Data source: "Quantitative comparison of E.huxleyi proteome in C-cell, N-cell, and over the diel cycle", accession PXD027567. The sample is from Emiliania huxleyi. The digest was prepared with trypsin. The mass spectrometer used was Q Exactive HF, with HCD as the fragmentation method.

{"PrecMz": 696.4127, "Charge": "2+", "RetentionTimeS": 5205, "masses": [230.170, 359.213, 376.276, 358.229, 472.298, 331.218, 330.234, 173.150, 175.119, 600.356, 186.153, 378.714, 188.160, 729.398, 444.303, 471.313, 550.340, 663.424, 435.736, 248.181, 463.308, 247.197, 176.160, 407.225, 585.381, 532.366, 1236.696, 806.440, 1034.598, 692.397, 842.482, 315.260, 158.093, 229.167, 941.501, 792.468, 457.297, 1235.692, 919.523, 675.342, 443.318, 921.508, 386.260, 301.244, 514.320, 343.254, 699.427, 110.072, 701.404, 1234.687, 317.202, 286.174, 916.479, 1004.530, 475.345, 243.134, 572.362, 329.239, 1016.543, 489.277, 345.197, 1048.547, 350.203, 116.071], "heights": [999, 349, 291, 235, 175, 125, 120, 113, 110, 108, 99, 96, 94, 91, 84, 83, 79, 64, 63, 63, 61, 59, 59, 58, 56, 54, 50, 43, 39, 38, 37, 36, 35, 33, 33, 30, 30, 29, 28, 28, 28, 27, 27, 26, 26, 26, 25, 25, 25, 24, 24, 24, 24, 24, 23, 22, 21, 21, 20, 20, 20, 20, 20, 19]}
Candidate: [+229.1629]-QLEELSSK[+229.1629]
Match confidence: 0.99
Modifications: a TMT 6/10/11-plex tag on the N-terminus and a TMT 6/10/11-plex tag on K8
Molecular formula: C55[13C]8H108N12[15N]2O20
Monoisotopic mass: 1390.8073 Da
Mass error: +2.5 ppm
Intensity explained: 49%
Cleavages seen: 7 of 7
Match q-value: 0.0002
From protein: Chaperone protein dnaK (dnaK, Q4G366)
Position in protein: 543-550
Species: Emiliania huxleyi
Residues whose order the peaks leave open: none
Peak assignments:
230.170,tag ion
376.276,y1
358.229,b1
330.234,a1
600.356,b3
729.398,b4
471.313,b2
550.340,y3
663.424,y4
463.308,y2
1034.598,y7
842.482,b5
792.468,y5
443.318,a2
921.508,y6
701.404,a4
572.362,a3
1016.543,b7
Likely also present: [+229.1629]-GVAGGQGGGAVSAAAAGESLGGR [z=3] - y1 175.119, b2 386.260, b3 457.297, y5 489.277, b4 514.320, y7 675.342, b10 941.501